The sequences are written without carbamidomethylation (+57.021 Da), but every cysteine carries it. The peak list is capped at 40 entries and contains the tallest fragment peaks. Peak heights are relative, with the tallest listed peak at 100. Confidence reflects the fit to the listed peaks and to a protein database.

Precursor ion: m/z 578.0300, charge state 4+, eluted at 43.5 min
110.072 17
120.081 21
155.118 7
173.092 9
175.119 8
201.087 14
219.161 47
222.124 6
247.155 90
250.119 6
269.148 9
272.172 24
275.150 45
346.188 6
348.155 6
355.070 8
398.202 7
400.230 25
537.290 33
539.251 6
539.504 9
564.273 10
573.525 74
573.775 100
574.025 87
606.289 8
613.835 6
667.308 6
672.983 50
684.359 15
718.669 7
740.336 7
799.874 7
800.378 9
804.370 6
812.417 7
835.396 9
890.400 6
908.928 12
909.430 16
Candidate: (+42.01)-LHAEFAAERDWEQFHQPR
Reliability: 90%
Competing matches: none close
Elemental formula: C104H145N31O30 | Calculated mass: 2308.0774 Da | Cleavages seen: 12 of 17 | Organism: Homo sapiens | Order not fixed by the main ion series: A3-E4, A7-D10, W11-E12
Annotated peaks:
m/z 573.775: parent-NH3++++
m/z 574.025: parent-NH3++++ iso1
m/z 573.525: parent-H2O++++
m/z 672.983: y16+++
m/z 275.150: b2-H2O
m/z 537.290: y4
m/z 400.230: y3
m/z 272.172: y2
m/z 120.081: F immonium
m/z 110.072: H immonium
m/z 909.430: y14++ iso1
m/z 684.359: y5
m/z 201.087: internal-AE
m/z 908.928: y14++
m/z 564.273: y8++
m/z 173.092: internal-AE-CO
m/z 269.148: y4++
m/z 835.396: y13++
m/z 800.378: y12++ iso1
m/z 539.504: y17++++ iso1
m/z 175.119: y1
m/z 606.289: y14+++
m/z 799.874: y12++
m/z 740.336: b12-H2O++
m/z 718.669: y17+++
m/z 398.202: y6-NH3++
m/z 812.417: y6
m/z 539.251: y17++++
m/z 348.155: internal-AEF
m/z 804.370: b13-H2O++
m/z 346.188: b3-H2O

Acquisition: Derived from Homo sapiens. The protein sample was treated with trypsin for digestion. Fragmentation type: HCD.